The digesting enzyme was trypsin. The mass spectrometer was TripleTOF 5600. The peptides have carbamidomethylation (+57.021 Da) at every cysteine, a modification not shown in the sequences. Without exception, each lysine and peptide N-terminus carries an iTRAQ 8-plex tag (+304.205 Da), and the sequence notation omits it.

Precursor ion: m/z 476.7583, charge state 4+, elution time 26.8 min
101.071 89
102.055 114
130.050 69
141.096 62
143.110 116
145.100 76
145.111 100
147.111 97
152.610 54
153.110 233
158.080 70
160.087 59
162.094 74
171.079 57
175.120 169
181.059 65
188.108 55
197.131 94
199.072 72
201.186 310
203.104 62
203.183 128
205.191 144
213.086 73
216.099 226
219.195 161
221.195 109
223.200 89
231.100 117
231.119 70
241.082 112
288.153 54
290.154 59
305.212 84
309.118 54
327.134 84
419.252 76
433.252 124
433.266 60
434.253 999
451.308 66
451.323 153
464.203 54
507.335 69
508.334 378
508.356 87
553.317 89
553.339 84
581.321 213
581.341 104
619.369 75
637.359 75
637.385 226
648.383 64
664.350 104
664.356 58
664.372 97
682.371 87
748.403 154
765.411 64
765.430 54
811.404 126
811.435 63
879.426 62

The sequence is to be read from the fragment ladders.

For the precursor at m/z 476.7583 in charge state 4+, the neutral mass is 1903.004 Da.

y-ion series, C-terminus onward, starting at 19.018 (water plus a proton):
y1 451.323: +432.305 = K(+304.21)
y2 508.334: +57.011 = G
y3 637.385: +129.051 = E
y4 765.430: +128.045 = Q
End of the y ladder to MH+: 1138.58 = a gap, left open

Starting from a proton (1.007), the b series reads from the N-terminus:
b1 434.253: +433.246 = E with the terminal +304.21
b2 581.321: +147.068 = F
b3 682.371: +101.050 = T
b4 811.404: +129.033 = E

Between the cleavages of b 811.404 and y 765.430, by the precursor mass: 328.18 = a gap, left open

From these steps alone: EFTE[gap 328.18]QEGK.

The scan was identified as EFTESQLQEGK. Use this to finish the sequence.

- SQL: calculated 328.175, observed 328.18
Calculated mass 1903.015 Da; observed 1903.004 Da.

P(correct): 99%
Labelled peaks: 451.323 [y1]; 508.334 [y2]; 637.385 [y3]; 765.430 [y4]; 434.253 [b1]; 581.321 [b2]; 682.371 [b3]; 811.404 [b4]; 619.369 [y3-H2O]; 748.403 [y4-NH3]; 664.356 [b3-H2O]; 553.339 [a2]; 101.071 [immonium Q]; 102.055 [immonium E]; 305.212 [whole tag]